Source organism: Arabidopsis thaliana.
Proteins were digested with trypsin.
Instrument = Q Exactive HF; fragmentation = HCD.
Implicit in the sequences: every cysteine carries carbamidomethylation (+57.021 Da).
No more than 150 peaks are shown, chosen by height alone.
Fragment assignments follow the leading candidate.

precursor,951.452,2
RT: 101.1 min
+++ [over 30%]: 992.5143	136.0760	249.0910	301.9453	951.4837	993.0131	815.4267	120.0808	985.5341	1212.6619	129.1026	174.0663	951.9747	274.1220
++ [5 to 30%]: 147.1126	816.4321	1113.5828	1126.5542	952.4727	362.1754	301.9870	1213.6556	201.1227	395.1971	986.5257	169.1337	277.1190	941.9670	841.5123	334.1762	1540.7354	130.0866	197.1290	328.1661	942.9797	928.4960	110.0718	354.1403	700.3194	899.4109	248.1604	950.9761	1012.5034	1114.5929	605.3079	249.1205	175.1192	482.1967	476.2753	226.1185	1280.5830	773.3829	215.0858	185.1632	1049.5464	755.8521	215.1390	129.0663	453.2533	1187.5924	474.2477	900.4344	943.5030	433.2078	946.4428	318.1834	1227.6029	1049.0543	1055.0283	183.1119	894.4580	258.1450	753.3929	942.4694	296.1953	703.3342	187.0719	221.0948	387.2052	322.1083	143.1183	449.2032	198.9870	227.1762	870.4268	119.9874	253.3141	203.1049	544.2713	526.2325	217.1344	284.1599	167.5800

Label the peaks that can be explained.
147.1126,y1
248.1604,y2
395.1971,y3
899.4109,y7
1012.5034,y8
1126.5542,y9
1540.7354,y13
249.0910,b2
362.1754,b3
433.2078,b4
129.1026,y1-H2O
130.0866,y1-NH3
221.0948,a2
334.1762,a3
120.0808,imm(F)

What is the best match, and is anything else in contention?
  M[Oxidation]TLAEDVNLEEFVM[Oxidation]TK, very likely
  MTLSEDVNLEEFVM[Oxidation]TK, long shot

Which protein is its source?
26S proteasome regulatory subunit 4 homolog B (RPT2B, Q9SL67), residues 375 to 390 (shared; other genes: 2).

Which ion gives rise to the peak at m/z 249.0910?
m/z 249.0910 is due to b2, that is, the first 2 residues (MT), charge 1+.

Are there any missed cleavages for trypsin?
No site was missed.

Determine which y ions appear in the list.
y1, y2, y3, y7, y8, y9 and y13.